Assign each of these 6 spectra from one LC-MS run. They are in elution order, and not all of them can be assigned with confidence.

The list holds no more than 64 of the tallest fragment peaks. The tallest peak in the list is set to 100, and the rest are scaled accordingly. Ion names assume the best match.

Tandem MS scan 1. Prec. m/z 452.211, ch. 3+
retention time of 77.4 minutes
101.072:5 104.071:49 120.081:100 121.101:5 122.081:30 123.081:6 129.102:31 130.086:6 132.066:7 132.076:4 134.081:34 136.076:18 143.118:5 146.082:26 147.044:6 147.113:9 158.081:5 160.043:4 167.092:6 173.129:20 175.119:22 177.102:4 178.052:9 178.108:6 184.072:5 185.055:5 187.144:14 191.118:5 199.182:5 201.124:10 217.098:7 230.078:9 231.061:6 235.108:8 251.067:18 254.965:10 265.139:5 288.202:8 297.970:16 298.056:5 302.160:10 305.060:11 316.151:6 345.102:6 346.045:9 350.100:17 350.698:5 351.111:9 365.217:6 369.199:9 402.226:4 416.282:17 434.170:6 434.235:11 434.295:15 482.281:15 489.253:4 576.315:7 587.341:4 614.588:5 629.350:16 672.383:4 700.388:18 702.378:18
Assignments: {"y1": 175.119, "y2": 369.199, "y3": 482.281, "y4": 629.350, "y5": 700.388, "y5++": 350.698, "y7++": 489.253, "a2": 235.108, "int(DDN)": 345.102, "immonium F": 120.081, "immonium Y": 136.076}
Matches:
1. FDDNYAFLH[Carbamidomethyl]R (prob. 0.75)
2. none of these (prob. 0.25)
Observed mass: 1353.611 Da

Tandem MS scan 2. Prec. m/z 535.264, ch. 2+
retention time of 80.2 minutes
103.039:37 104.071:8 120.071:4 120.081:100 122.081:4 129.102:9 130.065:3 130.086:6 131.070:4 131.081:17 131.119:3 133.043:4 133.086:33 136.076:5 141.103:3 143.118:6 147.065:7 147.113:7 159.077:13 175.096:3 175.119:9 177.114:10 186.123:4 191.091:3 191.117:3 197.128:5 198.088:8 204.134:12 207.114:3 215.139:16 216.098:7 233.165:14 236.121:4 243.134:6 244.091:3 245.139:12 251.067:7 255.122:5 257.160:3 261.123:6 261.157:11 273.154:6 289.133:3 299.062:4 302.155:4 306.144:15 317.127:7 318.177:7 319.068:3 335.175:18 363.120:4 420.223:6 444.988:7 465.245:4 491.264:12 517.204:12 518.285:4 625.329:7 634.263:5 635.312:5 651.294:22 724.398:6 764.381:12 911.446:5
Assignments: {"y1": 147.113, "y2": 335.175, "y4": 491.264, "y5": 651.294, "y6": 764.381, "y7": 911.446, "b2": 159.077, "b3": 306.144, "y1-H2O": 129.102, "y1-NH3": 130.086, "y5-NH3": 634.263, "a2": 131.081, "int(C[Carbamidomethyl]GV)": 317.127, "immonium F": 120.081, "immonium C(cam)": 133.043}
Matches:
1. SAFLC[Carbamidomethyl]GVM[Carbamidomethyl]K (prob. 0.70)
2. none of these (prob. 0.30)
Observed mass: 1068.513 Da

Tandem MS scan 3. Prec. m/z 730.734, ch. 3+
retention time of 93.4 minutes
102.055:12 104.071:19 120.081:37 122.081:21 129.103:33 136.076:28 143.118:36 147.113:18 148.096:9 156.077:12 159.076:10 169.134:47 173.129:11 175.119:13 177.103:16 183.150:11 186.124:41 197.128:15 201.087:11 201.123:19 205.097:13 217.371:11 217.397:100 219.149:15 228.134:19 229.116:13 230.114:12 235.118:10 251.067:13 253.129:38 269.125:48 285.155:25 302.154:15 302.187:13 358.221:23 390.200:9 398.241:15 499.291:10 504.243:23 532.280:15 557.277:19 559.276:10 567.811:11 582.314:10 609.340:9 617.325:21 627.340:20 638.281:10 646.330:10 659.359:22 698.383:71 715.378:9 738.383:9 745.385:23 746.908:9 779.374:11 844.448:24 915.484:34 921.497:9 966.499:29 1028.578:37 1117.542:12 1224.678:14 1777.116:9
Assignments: {"y1": 147.113, "y3": 390.200, "y4": 504.243, "y5": 617.325, "y6": 745.385, "y7": 844.448, "y8": 915.484, "y9": 1028.578, "y11": 1224.678, "y14++": 746.908, "b2": 228.134, "b3": 285.155, "b4": 398.241, "b5": 499.291, "b6": 627.340, "b7": 698.383, "b10": 966.499, "y1-H2O": 129.103, "y14-NH3++": 738.383, "b6-H2O": 609.340, "a1": 143.118, "int(PGN)": 269.125}
Matches:
1. [Carbamidomethyl]-LGGLTQAPGNPVLAVQINQDK (prob. 0.70)
2. none of these (prob. 0.30)
Observed mass: 2189.180 Da

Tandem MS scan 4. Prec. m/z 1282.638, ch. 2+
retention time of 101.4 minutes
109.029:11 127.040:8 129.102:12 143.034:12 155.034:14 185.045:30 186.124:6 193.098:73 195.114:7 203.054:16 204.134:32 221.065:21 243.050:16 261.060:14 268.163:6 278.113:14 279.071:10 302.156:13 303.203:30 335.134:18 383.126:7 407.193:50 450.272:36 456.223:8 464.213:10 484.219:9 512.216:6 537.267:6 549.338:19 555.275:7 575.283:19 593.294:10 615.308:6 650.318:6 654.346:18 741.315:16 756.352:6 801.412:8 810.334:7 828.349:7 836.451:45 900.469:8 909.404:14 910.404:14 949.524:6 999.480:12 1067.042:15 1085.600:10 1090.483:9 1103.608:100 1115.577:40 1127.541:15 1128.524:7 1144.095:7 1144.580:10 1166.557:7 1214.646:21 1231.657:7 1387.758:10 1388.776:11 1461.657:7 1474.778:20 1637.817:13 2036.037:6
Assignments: {"y2": 204.134, "y3": 303.203, "y4": 450.272, "y5": 549.338, "y8": 836.451, "y9": 949.524, "y11": 1103.608, "y12": 1231.657, "y14": 1387.758, "y15": 1474.778, "y20": 2036.037, "y21++": 1067.042, "y22++": 1115.577, "y23++": 1144.095, "b2": 278.113, "b3": 335.134, "b7": 741.315, "b8": 828.349, "b10": 1090.483, "b14": 1461.657, "y1-H2O": 129.102, "y2-H2O": 186.124, "y11-H2O": 1085.600, "y12-NH3": 1214.646, "b8-H2O": 810.334, "b9-H2O": 909.404, "a1": 193.098, "int(PP)": 195.114, "int(PGI)": 268.163, "int(PPPD)": 407.193, "int(PGIGTE)": 555.275, "int(PPPDSV)": 593.294, "b9-H2O iso1": 910.404}
Matches:
1. [Carbamidomethyl]-YGGPPPDSVYSGVQPGIGTEVFVGK (prob. 0.65)
2. none of these (prob. 0.35)
Observed mass: 2563.261 Da

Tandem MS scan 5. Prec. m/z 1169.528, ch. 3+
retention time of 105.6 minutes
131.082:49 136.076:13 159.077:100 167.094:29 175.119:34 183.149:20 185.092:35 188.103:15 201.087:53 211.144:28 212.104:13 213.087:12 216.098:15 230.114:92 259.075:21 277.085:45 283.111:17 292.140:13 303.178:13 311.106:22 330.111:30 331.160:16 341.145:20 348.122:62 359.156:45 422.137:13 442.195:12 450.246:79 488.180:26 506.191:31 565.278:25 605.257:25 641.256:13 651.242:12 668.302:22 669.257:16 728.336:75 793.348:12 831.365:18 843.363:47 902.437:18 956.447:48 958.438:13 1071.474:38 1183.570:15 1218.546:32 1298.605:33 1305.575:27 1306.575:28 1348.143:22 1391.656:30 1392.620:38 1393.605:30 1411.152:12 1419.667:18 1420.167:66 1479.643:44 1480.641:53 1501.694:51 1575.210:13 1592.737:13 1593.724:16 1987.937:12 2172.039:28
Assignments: {"y1": 175.119, "y2": 303.178, "y3": 450.246, "y4": 565.278, "y5": 728.336, "y6": 843.363, "y7": 956.447, "y8": 1071.474, "y9": 1218.546, "y10": 1305.575, "y11": 1392.620, "y12": 1479.643, "y13": 1592.737, "y25++": 1419.667, "b2": 159.077, "b3": 230.114, "b4": 359.156, "b5": 506.191, "b6": 669.257, "y25-NH3++": 1411.152, "b3-H2O": 212.104, "b4-H2O": 341.145, "b5-CH4SO": 442.195, "b5-H2O": 488.180, "b6-CH4SO": 605.257, "b6-H2O": 651.242, "a2": 131.082, "a4": 331.160, "a6": 641.256, "int(PL-CO)": 183.149, "int(PS)": 185.092, "int(AE)": 201.087, "int(PL)": 211.144, "int(EM[Oxidation]-H2O)": 259.075, "int(EM[Oxidation])": 277.085, "int(M[Oxidation]Y-CO)": 283.111, "int(H[Carbamidomethyl]P)": 292.140, "int(M[Oxidation]Y)": 311.106, "int(AEM[Oxidation]-H2O)": 330.111, "int(AEM[Oxidation])": 348.122, "immonium Y": 136.076, "y10 iso1": 1306.575, "y12 iso1": 1480.641}
Matches:
1. SAAEM[Oxidation]YGSVTEH[Carbamidomethyl]PSPSPLLSSSFDLDYDFQR (prob. 0.50)
2. SAAEM[Oxidation]YGSVTE[Carbamidomethyl]HPSPSPLLSSSFDLDYDFQR (prob. 0.15)
3. none of these (prob. 0.35)
Observed mass: 3505.562 Da

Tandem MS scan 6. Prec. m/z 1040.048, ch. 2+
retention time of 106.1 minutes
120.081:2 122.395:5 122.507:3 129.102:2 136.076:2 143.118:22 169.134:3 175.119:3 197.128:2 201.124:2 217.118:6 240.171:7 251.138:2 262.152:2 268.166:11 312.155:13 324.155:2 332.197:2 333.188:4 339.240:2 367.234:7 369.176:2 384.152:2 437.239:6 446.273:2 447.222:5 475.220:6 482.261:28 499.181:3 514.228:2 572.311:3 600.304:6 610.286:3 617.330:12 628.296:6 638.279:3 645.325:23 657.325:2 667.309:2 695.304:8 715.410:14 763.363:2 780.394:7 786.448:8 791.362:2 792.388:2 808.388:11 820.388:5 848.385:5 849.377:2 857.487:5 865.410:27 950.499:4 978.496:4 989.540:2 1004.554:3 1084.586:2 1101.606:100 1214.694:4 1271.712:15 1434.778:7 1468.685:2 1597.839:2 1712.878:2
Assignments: {"y1": 175.119, "y2": 262.152, "y3": 333.188, "y4": 446.273, "y7": 715.410, "y8": 786.448, "y9": 857.487, "y10": 1004.554, "y11": 1101.606, "y12": 1214.694, "y13": 1271.712, "y14": 1434.778, "y15": 1597.839, "y16": 1712.878, "b2": 268.166, "b3": 367.234, "b4": 482.261, "b5": 645.325, "b6": 808.388, "b7": 865.410, "b8": 978.496, "y11-NH3": 1084.586, "a1": 143.118, "a2": 240.171, "a3": 339.240, "a5": 617.330, "a6": 780.394, "a8": 950.499, "int(PV-CO)": 169.134, "int(PV)": 197.128, "int(PVD)": 312.155, "int(PVDY)": 475.220, "int(DYYG)": 499.181, "int(PVDYY)": 638.279, "int(PVDYYG)": 695.304, "immonium F": 120.081, "immonium Y": 136.076}
Matches:
1. [Carbamidomethyl]-LPVDYYGIPFAAPTALASR (prob. 0.70)
2. none of these (prob. 0.30)
Observed mass: 2078.081 Da

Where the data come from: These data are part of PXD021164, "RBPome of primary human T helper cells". The sample material stems from Homo sapiens. Experimental condition: material: CD4+ T helper cells (TH0 culture); treatment: UV crosslinking; extract: oligo-dT RNA interactome capture eluate, RNase treated. The sample was digested using trypsin. For these measurements the instrument was Q Exactive HF and fragmentation was done by HCD.